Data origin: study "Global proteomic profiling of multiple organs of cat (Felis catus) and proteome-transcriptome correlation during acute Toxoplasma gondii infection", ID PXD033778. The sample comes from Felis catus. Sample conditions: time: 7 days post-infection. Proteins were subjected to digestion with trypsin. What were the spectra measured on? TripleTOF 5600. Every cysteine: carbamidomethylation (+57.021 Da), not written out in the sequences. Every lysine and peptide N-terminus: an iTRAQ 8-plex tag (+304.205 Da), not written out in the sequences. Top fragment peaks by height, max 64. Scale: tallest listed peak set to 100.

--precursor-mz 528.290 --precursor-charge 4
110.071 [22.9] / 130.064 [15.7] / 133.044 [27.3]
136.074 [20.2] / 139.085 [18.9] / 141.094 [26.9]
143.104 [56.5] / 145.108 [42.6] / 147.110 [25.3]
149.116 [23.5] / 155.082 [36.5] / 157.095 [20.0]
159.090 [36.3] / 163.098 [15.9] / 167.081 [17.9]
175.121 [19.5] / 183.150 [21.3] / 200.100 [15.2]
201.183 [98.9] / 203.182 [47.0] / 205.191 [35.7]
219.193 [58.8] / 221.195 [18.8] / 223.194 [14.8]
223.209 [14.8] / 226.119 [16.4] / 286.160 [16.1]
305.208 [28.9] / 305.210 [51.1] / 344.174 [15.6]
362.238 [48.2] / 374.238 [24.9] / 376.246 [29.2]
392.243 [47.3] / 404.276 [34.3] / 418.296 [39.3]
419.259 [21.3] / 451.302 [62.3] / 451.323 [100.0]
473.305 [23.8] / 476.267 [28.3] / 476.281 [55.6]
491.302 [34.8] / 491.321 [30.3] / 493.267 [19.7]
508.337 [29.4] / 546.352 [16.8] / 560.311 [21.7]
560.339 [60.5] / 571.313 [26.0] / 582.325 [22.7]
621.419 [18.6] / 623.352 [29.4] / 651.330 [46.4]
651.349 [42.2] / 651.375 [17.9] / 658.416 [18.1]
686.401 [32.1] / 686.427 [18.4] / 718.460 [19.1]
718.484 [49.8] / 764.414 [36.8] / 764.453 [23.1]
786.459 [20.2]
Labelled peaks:
* 175.121 = y1 +R
* 786.459 = y6
* 571.313 = b2 +HE
* 286.160 = b2++
* 344.174 = y2-NH3
* 110.071 = imm(H)
* 159.090 = imm(W)
* 305.210 = intact tag
Rank 1: HEIEGTGAPQAQLLWR [45%]